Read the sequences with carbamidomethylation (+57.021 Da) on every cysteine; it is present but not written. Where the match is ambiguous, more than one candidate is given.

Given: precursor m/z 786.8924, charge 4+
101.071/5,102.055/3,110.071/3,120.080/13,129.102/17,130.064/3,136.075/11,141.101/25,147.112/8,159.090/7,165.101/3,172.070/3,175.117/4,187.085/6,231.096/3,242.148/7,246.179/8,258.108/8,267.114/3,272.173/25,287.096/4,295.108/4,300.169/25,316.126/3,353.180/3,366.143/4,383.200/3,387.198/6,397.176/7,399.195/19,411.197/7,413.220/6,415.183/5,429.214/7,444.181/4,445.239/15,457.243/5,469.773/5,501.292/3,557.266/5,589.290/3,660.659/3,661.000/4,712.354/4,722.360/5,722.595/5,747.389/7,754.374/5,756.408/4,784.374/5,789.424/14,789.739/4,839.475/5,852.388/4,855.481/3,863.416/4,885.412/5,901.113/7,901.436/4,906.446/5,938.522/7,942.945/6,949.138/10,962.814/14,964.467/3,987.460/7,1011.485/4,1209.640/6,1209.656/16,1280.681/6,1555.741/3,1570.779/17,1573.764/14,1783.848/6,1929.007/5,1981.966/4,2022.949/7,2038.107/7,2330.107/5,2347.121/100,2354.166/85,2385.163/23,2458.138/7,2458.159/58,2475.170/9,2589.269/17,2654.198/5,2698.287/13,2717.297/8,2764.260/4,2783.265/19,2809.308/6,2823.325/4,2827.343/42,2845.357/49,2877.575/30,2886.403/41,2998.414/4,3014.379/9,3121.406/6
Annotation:
y1+ +K	147.112
y2+ +V	246.179
y7+	747.389
y16+	1783.848
y17++ +T	942.945
y18++ +H	1011.485
y19+++ +L	712.354
y21+ +PD	2347.121
y22+ +Q	2475.170
y23+++ +I	863.416
y25+ +EQ	2845.357
y25+++	949.138
b2+ +IW	300.169
b3+ +E	429.214
b4+ +Q	557.266
b26+	2998.414
y1-H2O+	129.102
y21-NH3+	2330.107
y22-NH3+	2458.159
y24-H2O+	2698.287
y25-H2O+	2827.343
y26-NH3+	3014.379
b3-H2O+	411.197
a2+	272.173
QI internal	242.148
EQ internal	258.108
WE internal	316.126
WEQ internal	444.181
immonium Q	101.071
immonium E	102.055
immonium H	110.071
immonium F	120.080
immonium Y	136.075
immonium W	159.090
Shortlist:
  IWEQIQPDLHTNAECVATYKGAPFEVK (confidence 90%)
Formula: C142H214N36O43S
Cleavages seen: 12 of 26
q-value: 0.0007
Taxon: Mus musculus
Neutral mass: 3143.540 Da

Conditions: The study's record names Homo sapiens and Mus musculus. Polysome or detergent-resistant aggregate proteins precipitated with methanol-chloroform, reduced, alkylated and trypsin digested in urea. Peptides were separated by nanoLC on a C18 EASY-Spray column and analysed by data-dependent MS/MS on a Q Exactive Plus or Orbitrap Elite. Sample conditions: method: HCD, Orbitrap MS/MS peak list (MaxQuant). Digested with trypsin. Processing: isotope clusters collapsed and converted to charge 1; other peaks left as measured.